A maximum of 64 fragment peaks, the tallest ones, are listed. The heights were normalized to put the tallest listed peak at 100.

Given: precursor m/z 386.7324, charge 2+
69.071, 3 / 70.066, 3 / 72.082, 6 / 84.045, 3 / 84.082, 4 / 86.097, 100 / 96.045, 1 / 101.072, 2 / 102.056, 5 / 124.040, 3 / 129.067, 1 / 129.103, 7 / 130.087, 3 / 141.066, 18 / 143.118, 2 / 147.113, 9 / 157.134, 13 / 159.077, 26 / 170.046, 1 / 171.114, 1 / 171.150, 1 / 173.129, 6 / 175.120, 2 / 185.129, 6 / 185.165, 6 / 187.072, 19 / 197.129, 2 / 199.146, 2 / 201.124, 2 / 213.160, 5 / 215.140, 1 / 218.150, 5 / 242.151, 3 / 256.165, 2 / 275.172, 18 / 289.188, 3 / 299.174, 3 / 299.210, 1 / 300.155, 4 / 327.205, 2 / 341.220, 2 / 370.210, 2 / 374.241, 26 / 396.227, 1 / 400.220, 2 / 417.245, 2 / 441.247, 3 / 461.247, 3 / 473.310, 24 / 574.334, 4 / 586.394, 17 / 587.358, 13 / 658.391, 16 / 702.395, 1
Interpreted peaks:
immonium V	72.08
immonium E-18	84.05
immonium K-17	84.08
immonium L/I	86.10
int. GA-28	101.07
immonium E	102.06
int. GA	129.07
y1-18	129.10
y1-17	130.09
y1	147.11
a2	159.08
int. VV-28	171.15
int. IV-28	185.17
b2	187.07
int. VV	199.15
y2-17	201.12
int. IV	213.16
y2	218.15
int. VVG	256.17
y3	275.17
b3	300.16
int. VVGA	327.21
y4	374.24
y5	473.31
y6	586.39
Shortlist:
1. GEIVVGAK: confident
Molecular formula: C34H61N9O11 | Error: +1.5 ppm | Share of listed intensity explained: 71% | Stretches of unproven order: G1-E2

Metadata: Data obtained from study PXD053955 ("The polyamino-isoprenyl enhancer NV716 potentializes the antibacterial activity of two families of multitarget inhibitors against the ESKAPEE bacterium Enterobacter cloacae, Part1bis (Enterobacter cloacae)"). Sample source (organism): Enterobacter cloacae. Sample details: strain: ATCC 23355; material: cell lysate; extract: streptavidin enrichment of click-labelled proteins. Enzymatic digestion was performed using trypsin. The spectra were recorded on Q Exactive Plus. Multiply charged fragments may be listed at their singly charged m/z, since the data were charge-deconvoluted.